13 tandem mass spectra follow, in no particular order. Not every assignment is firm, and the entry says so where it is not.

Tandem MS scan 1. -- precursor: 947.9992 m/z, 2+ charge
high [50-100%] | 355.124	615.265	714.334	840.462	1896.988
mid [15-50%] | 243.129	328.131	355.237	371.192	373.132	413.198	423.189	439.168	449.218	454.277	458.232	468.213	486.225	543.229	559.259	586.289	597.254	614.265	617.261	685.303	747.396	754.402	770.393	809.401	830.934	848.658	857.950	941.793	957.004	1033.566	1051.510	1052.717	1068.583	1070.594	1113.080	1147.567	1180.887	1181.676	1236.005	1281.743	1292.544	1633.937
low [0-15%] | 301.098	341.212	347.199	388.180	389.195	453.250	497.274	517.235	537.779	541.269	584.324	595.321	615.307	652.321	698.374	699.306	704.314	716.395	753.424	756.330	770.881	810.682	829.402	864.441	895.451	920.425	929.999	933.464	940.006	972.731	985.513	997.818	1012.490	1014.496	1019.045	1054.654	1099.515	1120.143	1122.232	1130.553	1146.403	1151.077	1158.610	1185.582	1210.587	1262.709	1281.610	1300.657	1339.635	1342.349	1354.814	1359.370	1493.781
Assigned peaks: 454.277 = y4; 840.462 = y7; 1068.583 = y9; 1181.676 = y10; 373.132 = b3; 486.225 = b4; 615.265 = b5; 714.334 = b6; 1262.709 = y11-H2O; 753.424 = y13-NH3²⁺; 355.124 = b3-H2O; 468.213 = b4-H2O; 597.254 = b5-H2O; 809.401 = b7-H2O; 371.192 = internal-QLE
Matches:
1. EN[Deamidated]QLEVLEVSWLHGLK 0.65
2. ENQ[Deamidated]LEVLEVSWLHGLK 0.15
3. something unlisted 0.20
The peaks do not settle the modification site.

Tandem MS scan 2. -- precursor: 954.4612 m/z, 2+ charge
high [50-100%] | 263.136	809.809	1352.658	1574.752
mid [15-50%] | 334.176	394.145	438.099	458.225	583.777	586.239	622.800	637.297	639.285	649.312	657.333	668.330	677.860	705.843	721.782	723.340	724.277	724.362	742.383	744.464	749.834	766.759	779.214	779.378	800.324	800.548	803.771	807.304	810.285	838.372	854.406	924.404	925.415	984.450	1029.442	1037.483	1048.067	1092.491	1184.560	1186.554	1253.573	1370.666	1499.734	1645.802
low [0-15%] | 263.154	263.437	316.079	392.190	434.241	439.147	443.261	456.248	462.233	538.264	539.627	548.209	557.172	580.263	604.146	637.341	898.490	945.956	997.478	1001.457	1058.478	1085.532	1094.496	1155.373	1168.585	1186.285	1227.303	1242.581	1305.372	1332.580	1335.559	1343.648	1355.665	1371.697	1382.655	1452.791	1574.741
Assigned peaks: 263.136 = y2; 334.176 = y3; 538.264 = y5; 637.341 = y6; 724.362 = y7; 854.406 = y16²⁺; 924.404 = b9; 1037.483 = b10; 1184.560 = b11; 1370.666 = b13; 1574.752 = b15; 1645.802 = b16; 583.777 = b11-H2O²⁺; 1253.573 = b12-H2O; 1352.658 = b13-H2O; 1499.734 = b14-H2O; 945.956 = p-NH3²⁺
Matches:
1. TVIGDHGDELFSVFGAPF 0.90
PTMs: none
Chemical formula: C89H126N20O27
Error: -1.2 ppm
Share of listed intensity explained: 34%
Species: Homo sapiens
Cleavage: one end was not made by the enzyme

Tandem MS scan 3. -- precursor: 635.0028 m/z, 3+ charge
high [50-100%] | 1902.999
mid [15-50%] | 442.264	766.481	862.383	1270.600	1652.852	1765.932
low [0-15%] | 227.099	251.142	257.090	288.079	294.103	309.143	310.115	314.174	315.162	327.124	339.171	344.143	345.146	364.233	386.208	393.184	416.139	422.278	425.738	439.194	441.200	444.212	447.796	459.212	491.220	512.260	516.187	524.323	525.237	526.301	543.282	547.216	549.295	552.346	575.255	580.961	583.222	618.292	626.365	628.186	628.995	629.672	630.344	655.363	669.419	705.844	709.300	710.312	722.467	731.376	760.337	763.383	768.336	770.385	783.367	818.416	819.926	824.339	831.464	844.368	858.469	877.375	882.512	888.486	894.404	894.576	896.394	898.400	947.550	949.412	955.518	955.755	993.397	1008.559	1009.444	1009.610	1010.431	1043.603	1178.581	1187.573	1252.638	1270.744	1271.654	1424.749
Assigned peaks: 442.264 = y4; 669.419 = y6; 766.481 = y7; 894.576 = y8; 447.796 = y8²⁺; 1009.610 = y9; 655.363 = y12²⁺; 1424.749 = y13; 770.385 = y14²⁺; 1652.852 = y15; 1765.932 = y16; 364.233 = b3; 894.404 = b8; 731.376 = b13²⁺; 552.346 = y5-H2O; 818.416 = y15-NH3²⁺; 877.375 = b8-NH3; 439.194 = b8-NH3²⁺; 628.995 = p-H2O³⁺; 1902.999 = p; 344.143 = internal-LDD; 416.139 = internal-DN[Deamidated]GQ; 422.278 = internal-PVKP
Matches:
1. HLLDDN[Deamidated]GQDKPVKPPTK 0.85
2. HLLDDNGQ[Deamidated]DKPVKPPTK 0.10
The peaks do not settle the modification site.
PTMs: deamidation on N6
Chemical formula: C83H135N23O28
Error: +1.0 ppm
Share of listed intensity explained: 47%
Species: Homo sapiens

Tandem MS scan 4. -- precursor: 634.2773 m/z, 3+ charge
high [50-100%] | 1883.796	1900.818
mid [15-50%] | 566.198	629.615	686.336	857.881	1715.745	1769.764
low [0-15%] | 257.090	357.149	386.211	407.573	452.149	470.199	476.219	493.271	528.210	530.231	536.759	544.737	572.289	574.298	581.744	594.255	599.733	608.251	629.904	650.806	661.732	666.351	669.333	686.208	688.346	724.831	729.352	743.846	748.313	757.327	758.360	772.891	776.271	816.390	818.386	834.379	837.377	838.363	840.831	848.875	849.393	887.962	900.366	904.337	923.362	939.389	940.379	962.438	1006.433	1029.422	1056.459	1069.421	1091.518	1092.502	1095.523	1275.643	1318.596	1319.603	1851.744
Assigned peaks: 386.211 = y3; 572.289 = y4; 686.336 = y5; 962.438 = y7; 1318.596 = y10; 857.881 = y14²⁺; 939.389 = b8; 470.199 = b8²⁺; 608.251 = b10²⁺; 536.759 = y8-H2O²⁺; 650.806 = y10-H2O²⁺; 848.875 = y14-H2O²⁺; 1069.421 = b9-NH3; 599.733 = b10-NH3²⁺; 1900.818 = p
Matches:
1. WSDGHPMQFENWRPN 0.85
2. something unlisted 0.15
PTMs: none
Chemical formula: C85H113N25O24S
Error: -0.5 ppm
Share of listed intensity explained: 29%
Species: Homo sapiens
Cleavage: one end was not made by the enzyme

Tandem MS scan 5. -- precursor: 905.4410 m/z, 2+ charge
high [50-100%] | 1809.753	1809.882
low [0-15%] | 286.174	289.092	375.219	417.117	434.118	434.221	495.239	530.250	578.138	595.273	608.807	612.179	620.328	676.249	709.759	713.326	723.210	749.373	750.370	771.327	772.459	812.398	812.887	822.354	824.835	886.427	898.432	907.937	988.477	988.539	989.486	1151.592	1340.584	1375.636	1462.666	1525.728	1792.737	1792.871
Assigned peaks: 434.221 = y4; 772.459 = y7; 988.539 = y9; 1151.592 = y10; 812.398 = y14²⁺; 286.174 = b3; 530.250 = b5; 822.354 = b7; 1809.882 = p
Matches:
1. SVVEDEYSEPLKGTEK 0.90
PTMs: none
Chemical formula: C78H124N18O31
Error: -0.3 ppm
Share of listed intensity explained: 30%
Species: Homo sapiens
Cleavage: one end was not made by the enzyme

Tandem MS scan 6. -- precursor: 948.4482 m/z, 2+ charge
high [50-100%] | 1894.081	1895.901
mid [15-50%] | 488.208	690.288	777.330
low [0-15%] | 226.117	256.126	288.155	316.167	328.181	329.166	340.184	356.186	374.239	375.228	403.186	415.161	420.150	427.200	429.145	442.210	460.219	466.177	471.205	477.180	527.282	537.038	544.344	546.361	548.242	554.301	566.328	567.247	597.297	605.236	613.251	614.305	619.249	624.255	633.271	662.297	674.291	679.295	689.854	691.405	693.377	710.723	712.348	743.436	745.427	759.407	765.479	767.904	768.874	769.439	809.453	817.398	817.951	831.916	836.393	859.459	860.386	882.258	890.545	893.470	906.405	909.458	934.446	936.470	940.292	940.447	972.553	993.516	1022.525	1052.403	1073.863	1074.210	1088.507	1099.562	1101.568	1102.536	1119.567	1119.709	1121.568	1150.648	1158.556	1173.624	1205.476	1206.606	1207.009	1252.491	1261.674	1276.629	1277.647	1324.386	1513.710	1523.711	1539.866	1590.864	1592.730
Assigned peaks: 374.239 = y3; 544.344 = y5; 691.405 = y6; 893.470 = y8; 1022.525 = y9; 1119.567 = y10; 1206.606 = y11; 1277.647 = y12; 1523.711 = y14; 226.117 = b3; 488.208 = b5; 619.249 = b6; 690.288 = b7; 777.330 = b8; 1205.476 = b12; 1101.568 = y10-H2O; 1102.536 = y10-NH3; 460.219 = a5; 662.297 = a7; 256.126 = internal-ASP; 316.167 = internal-PAF; 633.271 = internal-PAFN[Deamidated]MA
Matches:
1. GPAFN[Deamidated]MASPESDFGINLK 0.98
PTMs: deamidation on N5
Chemical formula: C84H126N20O28S
Error: +2.5 ppm
Share of listed intensity explained: 27%
Species: Homo sapiens

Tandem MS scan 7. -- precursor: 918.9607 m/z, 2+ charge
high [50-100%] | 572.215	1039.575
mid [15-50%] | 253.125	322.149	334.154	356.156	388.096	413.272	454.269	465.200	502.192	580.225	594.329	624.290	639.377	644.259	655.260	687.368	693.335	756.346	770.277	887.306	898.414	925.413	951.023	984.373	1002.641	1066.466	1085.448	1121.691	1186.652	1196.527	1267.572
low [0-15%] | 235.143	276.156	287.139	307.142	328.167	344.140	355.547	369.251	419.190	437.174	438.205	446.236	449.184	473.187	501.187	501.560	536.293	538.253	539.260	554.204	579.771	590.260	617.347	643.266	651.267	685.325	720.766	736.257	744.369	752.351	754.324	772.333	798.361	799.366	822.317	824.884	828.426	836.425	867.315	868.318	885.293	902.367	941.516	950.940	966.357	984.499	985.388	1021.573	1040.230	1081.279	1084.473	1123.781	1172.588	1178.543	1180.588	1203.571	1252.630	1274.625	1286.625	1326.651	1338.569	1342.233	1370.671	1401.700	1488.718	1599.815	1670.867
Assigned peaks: none made
Matches: no peptide assigned

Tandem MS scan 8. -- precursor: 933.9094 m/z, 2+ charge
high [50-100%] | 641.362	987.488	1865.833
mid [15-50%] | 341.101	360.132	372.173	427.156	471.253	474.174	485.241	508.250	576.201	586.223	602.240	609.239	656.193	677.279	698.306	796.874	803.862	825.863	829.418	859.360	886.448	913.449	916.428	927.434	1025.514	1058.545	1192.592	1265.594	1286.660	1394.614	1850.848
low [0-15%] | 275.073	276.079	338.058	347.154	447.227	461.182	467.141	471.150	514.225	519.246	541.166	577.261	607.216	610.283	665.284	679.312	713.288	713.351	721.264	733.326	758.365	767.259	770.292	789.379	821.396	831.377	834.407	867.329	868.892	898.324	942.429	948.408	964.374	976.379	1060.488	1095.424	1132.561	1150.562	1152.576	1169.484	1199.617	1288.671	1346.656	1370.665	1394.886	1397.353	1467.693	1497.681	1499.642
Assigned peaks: 471.253 = y5; 641.362 = y7; 829.418 = y9; 886.448 = y10; 987.488 = y11; 1150.562 = y12; 1265.594 = y13; 796.874 = y16²⁺; 474.174 = b5; 602.240 = b6; 1095.424 = b11; 485.241 = y11-H2O²⁺; 1132.561 = y12-H2O; 360.132 = internal-C[Carbamidomethyl]QA
Matches:
1. GGC[Carbamidomethyl]QAQDYTGGMGIVN[Ammonia-loss]GAK 0.70
2. something unlisted 0.30

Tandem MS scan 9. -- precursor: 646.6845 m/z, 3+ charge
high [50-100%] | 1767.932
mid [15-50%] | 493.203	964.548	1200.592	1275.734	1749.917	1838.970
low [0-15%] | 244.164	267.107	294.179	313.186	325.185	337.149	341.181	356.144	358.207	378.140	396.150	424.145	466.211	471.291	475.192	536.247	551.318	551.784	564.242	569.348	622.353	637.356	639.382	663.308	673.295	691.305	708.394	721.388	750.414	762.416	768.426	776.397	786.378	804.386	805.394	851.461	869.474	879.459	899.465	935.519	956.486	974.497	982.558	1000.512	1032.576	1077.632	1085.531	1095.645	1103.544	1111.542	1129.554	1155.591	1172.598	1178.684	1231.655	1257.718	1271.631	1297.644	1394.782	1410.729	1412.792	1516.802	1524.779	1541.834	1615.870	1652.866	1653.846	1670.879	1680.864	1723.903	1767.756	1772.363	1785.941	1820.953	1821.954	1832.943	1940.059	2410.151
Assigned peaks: none made
Matches: unassigned

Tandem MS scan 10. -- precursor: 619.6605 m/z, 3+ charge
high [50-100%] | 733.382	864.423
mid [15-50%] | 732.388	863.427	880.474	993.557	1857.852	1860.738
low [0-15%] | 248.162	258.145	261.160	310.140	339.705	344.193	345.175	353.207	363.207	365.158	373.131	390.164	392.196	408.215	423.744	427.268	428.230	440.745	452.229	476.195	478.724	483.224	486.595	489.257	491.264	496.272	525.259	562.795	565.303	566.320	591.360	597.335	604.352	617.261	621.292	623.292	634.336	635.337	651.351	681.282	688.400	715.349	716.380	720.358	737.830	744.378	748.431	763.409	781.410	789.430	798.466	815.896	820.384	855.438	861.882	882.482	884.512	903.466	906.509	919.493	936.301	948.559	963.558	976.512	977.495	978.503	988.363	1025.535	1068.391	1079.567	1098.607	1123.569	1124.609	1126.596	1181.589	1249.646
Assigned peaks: 248.162 = y2; 733.382 = y6; 864.423 = y7; 977.495 = y8; 489.257 = y8²⁺; 855.438 = y14²⁺; 634.336 = b5; 880.474 = b7; 440.745 = b7²⁺; 993.557 = b8; 1124.609 = b9; 562.795 = b9²⁺; 344.193 = y3-H2O; 345.175 = y3-NH3; 715.349 = y6-H2O; 789.430 = y13-H2O²⁺; 716.380 = b6-NH3; 976.512 = b8-NH3; 261.160 = internal-FL; 491.264 = internal-PFVF; 604.352 = internal-PFVFL; 978.503 = y8 iso1
Matches:
1. FNKPFVFLMIEQ[Deamidated]NTK 0.45
2. FNKPFVFLMIEQNTK at M+1 0.10
3. FNKPFVFLMIEQN[Deamidated]TK 0.10
4. something unlisted 0.35

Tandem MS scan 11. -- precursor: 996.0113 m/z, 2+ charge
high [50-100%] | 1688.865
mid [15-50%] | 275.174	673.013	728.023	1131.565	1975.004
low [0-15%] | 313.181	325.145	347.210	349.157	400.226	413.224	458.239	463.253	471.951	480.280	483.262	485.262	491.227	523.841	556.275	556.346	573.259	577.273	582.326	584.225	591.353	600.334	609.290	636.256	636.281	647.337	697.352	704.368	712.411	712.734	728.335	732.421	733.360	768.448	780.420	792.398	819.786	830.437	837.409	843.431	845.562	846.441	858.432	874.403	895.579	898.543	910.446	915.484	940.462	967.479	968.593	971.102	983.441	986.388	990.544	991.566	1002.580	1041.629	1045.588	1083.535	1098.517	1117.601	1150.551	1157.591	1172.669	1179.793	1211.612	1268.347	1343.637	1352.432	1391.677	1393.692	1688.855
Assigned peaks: 591.353 = y5; 1117.601 = y10; 1391.677 = y12; 1688.855 = y15; 400.226 = b3; 600.334 = b5; 874.403 = b7; 704.368 = y6-H2O; 483.262 = b4-H2O; 582.326 = b5-H2O; 697.352 = b6-NH3; 275.174 = a2
Matches:
1. [Delta:H(2)C(2)]-IYPTVNC[Carbamidomethyl]QPLGMISLMK 0.40
2. something unlisted 0.60

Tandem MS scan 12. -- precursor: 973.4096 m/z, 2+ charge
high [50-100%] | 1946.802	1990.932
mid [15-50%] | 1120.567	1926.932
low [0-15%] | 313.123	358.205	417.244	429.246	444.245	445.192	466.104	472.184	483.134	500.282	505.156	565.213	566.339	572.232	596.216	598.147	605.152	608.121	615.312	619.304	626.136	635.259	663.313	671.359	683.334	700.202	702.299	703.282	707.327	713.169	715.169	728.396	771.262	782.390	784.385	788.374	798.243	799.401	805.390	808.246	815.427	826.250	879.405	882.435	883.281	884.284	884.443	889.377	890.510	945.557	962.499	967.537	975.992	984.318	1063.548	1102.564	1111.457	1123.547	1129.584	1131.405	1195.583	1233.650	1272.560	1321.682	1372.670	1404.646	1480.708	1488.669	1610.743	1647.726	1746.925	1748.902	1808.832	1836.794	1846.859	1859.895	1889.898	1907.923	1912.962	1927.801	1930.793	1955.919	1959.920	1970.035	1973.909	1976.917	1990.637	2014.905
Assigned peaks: 358.205 = y3; 429.246 = y4; 500.282 = y5; 615.312 = y6; 728.396 = y7; 815.427 = y8; 962.499 = y9; 1063.548 = y10; 1120.567 = y11; 1233.650 = y12; 1480.708 = y14; 466.104 = b3; 626.136 = b4; 713.169 = b5; 826.250 = b6; 883.281 = b7; 984.318 = b8; 1131.405 = b9; 1102.564 = y11-H2O; 608.121 = b4-H2O; 808.246 = b6-H2O; 598.147 = a4
Matches:
1. C[Cysteinyl]DQC[Carbamidomethyl]SLGTFSLDAANPK 0.85
2. something unlisted 0.15
PTMs: cysteinylation on C1 and carbamidomethylation on C4
Chemical formula: C78H124N22O30S3
Error: +1.6 ppm
Share of listed intensity explained: 23%
Species: Homo sapiens

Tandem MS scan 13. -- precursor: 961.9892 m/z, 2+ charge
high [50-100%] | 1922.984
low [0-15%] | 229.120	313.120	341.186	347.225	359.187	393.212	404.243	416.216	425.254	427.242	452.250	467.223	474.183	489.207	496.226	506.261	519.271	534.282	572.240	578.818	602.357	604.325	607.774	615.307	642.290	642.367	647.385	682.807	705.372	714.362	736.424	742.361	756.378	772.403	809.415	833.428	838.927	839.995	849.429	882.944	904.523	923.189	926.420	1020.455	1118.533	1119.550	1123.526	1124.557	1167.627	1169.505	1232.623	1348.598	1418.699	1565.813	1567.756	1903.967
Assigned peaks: 347.225 = y3; 404.243 = y4; 519.271 = y5; 705.372 = y7; 1118.533 = y10; 833.428 = y15²⁺; 882.944 = y16²⁺; 359.187 = b4; 416.216 = b5; 904.523 = b9; 341.186 = b4-H2O
Matches:
1. ASVTGYLLVYESVDGTVK, carrying a sodium ion in place of a proton (+21.982 Da) at an undetermined site 0.40
2. something unlisted 0.60

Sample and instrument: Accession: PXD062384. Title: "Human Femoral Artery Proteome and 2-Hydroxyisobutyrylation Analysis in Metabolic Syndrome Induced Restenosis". Source species: Homo sapiens. Proteins were digested with trypsin. For these measurements the instrument was timsTOF Pro. Processing: isotope clusters collapsed and converted to charge 1; other peaks left as measured.